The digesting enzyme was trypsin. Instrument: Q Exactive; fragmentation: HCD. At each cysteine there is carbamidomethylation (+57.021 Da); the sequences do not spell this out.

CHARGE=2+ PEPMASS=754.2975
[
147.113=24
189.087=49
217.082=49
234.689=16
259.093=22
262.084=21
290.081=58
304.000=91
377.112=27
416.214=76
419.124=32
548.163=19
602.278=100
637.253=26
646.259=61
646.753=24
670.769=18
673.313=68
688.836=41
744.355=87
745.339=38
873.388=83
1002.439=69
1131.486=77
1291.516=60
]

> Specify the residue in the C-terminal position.
Lysine, K.

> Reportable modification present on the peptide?
None.

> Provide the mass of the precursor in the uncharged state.
It is 1506.580 Da, since (m/z − 1.00728) × 2 gives that value.

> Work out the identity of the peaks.
147.113 [y1 +K], 416.214 [y4 +GPD], 602.278 [y6 +GE], 673.313 [y7 +A], 744.355 [y8 +A], 873.388 [y9 +E], 1002.439 [y10 +E], 1131.486 [y11 +E], 1291.516 [y12 +C], 646.259 [y12 2+], 217.082 [b2 +SE], 377.112 [b3 +C], 637.253 [y12-H2O 2+], 189.087 [a2], 259.093 [internal EE], 262.084 [internal EC-CO], 290.081 [internal EC], 419.124 [internal ECE], 548.163 [internal ECEE]

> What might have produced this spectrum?
SECEEEAAGEGPDK (prob. 0.99)